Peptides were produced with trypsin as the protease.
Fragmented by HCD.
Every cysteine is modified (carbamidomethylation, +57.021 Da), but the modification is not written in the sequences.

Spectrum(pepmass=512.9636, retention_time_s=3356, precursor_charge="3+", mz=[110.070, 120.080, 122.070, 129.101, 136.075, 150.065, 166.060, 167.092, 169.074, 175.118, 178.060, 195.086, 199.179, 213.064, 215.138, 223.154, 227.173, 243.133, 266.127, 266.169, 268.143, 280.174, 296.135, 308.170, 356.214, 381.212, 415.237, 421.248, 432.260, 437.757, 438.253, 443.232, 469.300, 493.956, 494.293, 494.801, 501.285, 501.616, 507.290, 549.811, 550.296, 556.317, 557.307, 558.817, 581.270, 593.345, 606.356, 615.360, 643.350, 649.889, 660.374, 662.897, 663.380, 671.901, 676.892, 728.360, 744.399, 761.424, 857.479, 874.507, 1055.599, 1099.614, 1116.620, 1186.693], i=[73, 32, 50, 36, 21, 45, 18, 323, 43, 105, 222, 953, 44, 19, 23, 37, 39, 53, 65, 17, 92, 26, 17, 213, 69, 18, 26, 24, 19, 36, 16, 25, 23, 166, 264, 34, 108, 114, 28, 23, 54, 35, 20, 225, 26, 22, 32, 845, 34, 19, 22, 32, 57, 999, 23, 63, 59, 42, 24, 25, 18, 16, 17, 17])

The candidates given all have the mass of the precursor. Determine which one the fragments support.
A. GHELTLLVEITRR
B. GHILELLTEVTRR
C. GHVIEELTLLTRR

GHILELLTEVTRR, labeled B. The b and y ion matches total 4 for A, 18 for B and 4 for C.

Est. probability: 0.99
Peak identities: 110.070 -> Imm-H, 167.092 -> a2+, 175.118 -> y1+, 195.086 -> b2+, 199.179 -> internal IL-CO, 215.138 -> internal LT, 227.173 -> internal IL, 243.133 -> internal LE, 266.169 -> y4++, 280.174 -> a3+, 308.170 -> b3+, 356.214 -> internal ILE, 381.212 -> y6++, 415.237 -> y3-NH3+, 421.248 -> b4+, 432.260 -> y3+, 437.757 -> y7++, 469.300 -> internal ILEL, 493.956 -> y12+++, 494.293 -> y8++, 507.290 -> precursor-NH3+++, 549.811 -> y9-H2O++, 550.296 -> b5+, 558.817 -> y9++, 606.356 -> y10-H2O++, 615.360 -> y10++, 643.350 -> y5-NH3+, 660.374 -> y5+, 662.897 -> y11-H2O++, 663.380 -> b6+, 671.901 -> y11++, 744.399 -> y6-NH3+, 761.424 -> y6+, 857.479 -> y7-NH3+, 874.507 -> y7+, 1099.614 -> y9-NH3+, 1116.620 -> y9+